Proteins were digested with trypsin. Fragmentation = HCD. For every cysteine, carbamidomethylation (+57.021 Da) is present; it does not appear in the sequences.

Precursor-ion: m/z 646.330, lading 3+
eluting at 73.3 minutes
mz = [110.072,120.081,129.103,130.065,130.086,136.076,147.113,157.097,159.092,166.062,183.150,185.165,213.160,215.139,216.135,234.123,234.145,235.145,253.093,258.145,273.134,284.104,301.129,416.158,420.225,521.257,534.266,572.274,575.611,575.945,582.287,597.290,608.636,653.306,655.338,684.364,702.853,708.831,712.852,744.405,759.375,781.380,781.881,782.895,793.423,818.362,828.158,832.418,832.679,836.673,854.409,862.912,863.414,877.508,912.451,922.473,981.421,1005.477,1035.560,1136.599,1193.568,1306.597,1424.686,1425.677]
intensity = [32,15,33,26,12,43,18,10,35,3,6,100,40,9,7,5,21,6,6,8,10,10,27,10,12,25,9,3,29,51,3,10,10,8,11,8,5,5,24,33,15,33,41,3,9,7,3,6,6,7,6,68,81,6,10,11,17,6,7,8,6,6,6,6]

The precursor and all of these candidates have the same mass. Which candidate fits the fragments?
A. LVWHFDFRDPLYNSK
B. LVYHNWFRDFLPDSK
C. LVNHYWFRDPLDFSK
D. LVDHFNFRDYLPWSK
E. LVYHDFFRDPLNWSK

E, which is LVYHDFFRDPLNWSK. Ion matches (b and y): 5 for A, 8 for B, 5 for C, 8 for D and 15 for E.

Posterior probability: 0.99
Assignments:
147.113 → y1+
234.145 → y2+
420.225 → y3+
534.266 → y4+
744.405 → y6+
655.338 → y10++
1424.686 → y11+
712.852 → y11++
781.380 → y12++
521.257 → y12+++
862.912 → y13++
575.611 → y13+++
912.451 → y14++
608.636 → y14+++
213.160 → b2+
1193.568 → b9+
597.290 → b9++
759.375 → b12++
129.103 → y1-H2O+
130.086 → y1-NH3+
216.135 → y2-H2O+
185.165 → a2+
253.093 → internal HD
273.134 → internal YH-CO
301.129 → internal YH
416.158 → internal YHD
110.072 → imm H
120.081 → imm F
136.076 → imm Y
159.092 → imm W
575.945 → y13+++ iso1
781.881 → y12++ iso1
863.414 → y13++ iso1
1425.677 → y11+ iso1